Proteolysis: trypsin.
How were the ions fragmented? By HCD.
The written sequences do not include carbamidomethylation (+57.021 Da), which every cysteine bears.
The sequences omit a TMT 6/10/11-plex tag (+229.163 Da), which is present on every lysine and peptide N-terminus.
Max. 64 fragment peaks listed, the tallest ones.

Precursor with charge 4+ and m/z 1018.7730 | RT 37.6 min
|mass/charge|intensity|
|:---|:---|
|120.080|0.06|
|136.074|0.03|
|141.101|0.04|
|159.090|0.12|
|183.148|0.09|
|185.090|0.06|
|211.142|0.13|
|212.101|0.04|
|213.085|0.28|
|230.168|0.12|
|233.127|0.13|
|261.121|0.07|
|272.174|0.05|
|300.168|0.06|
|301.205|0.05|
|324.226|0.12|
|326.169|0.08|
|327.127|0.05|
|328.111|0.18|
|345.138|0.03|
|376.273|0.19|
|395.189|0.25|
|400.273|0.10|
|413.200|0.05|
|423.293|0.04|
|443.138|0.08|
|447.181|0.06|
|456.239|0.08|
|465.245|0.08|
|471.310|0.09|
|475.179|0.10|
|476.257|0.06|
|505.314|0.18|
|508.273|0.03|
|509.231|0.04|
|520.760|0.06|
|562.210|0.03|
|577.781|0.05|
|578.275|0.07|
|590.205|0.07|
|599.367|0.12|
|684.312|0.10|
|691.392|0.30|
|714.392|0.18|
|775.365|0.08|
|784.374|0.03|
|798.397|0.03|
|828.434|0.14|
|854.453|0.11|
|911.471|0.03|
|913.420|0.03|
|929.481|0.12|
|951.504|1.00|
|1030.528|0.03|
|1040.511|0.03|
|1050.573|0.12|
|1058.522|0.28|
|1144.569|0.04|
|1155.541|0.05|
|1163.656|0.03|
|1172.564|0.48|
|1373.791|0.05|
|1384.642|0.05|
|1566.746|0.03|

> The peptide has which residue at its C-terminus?
K, that is, lysine.

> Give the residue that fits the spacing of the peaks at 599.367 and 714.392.
With a residue mass of 115.027, aspartate (D) matches the gap of 115.025.

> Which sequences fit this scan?
AVAQDNTENPDLSIIWIDPDDFPLLVPYWEK
Estimated probability: 99%

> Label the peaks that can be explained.
376.273,y1
505.314,y2
691.392,y3
854.453,y4
951.504,y5
476.257,y5²⁺
1050.573,y6
1163.656,y7
1373.791,y9
301.205,b1
400.273,b2
471.310,b3
599.367,b4
714.392,b5
828.434,b6
929.481,b7
1058.522,b8
1172.564,b9
1384.642,b11
911.471,b7-H2O
1040.511,b8-H2O
1155.541,b9-NH3
1566.746,b13-H2O
1030.528,a8
1144.569,a9
183.148,PL-CO internal
185.090,PD-CO internal
211.142,PL internal
212.101,NP internal
213.085,PD internal
233.127,PY-CO internal
261.121,PY internal
272.174,IW-CO internal
300.168,IW internal
324.226,PLL internal
326.169,PDL internal
327.127,NPD internal
328.111,DPD internal
345.138,NTE internal
413.200,PDLS internal
423.293,PLLV internal
443.138,DPDD internal
475.179,PDDF internal
120.080,imm F
136.074,imm Y
159.090,imm W
230.168,intact tag

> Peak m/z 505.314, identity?
You are looking at y2 at m/z 505.314, which corresponds to the last 2 residues (EK), charge 1+.

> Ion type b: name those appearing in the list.
b1, b2, b3, b4, b5, b6, b7, b8, b9 and b11.

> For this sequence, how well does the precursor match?
Error in ppm: -7.2 (calculated m/z 1018.7804).

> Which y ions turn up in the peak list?
y1, y2, y3, y4, y5, y6, y7 and y9.